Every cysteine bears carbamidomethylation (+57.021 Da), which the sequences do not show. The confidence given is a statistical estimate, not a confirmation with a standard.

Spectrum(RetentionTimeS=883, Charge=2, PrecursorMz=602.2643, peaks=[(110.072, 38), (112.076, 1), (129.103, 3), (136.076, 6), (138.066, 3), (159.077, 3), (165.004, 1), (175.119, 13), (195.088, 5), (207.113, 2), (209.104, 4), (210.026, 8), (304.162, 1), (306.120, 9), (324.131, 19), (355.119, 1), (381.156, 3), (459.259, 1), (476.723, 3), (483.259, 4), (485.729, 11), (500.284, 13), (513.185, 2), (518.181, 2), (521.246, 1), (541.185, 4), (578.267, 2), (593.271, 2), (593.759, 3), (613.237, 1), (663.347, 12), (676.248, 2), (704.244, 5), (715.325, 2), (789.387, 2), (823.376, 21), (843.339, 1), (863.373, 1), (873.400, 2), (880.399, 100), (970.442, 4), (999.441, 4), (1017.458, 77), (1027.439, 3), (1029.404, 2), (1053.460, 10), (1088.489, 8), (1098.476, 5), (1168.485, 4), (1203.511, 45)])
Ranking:
1. DAHGCYPVER	0.99
Modifications: only the fixed ones | Molecular formula: C50H74N16O17S | Calculated mass: 1202.5139 Da | Precursor mass error: +0.2 ppm | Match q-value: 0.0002 | Neutral mass: 1202.514 Da
Peak annotations:
m/z 110.072: H immonium
m/z 136.076: Y immonium
m/z 159.077: a2
m/z 175.119: y1
m/z 195.088: internal-HG
m/z 209.104: internal-AH
m/z 304.162: y2
m/z 306.120: b3-H2O
m/z 324.131: b3
m/z 355.119: internal-HGC
m/z 381.156: b4
m/z 483.259: y4-NH3
m/z 500.284: y4
m/z 513.185: a5
m/z 518.181: internal-HGCY
m/z 541.185: b5
m/z 663.347: y5
m/z 676.248: a6
m/z 704.244: b6
m/z 823.376: y6
m/z 863.373: y7-NH3
m/z 880.399: y7
m/z 999.441: y8-H2O
m/z 1017.458: y8
m/z 1029.404: b9
m/z 1088.489: y9

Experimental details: The sample under study is from Acanthamoeba castellanii str. Neff. Sample conditions: strain: Neff; material: purified mature cyst walls. Enzyme: trypsin.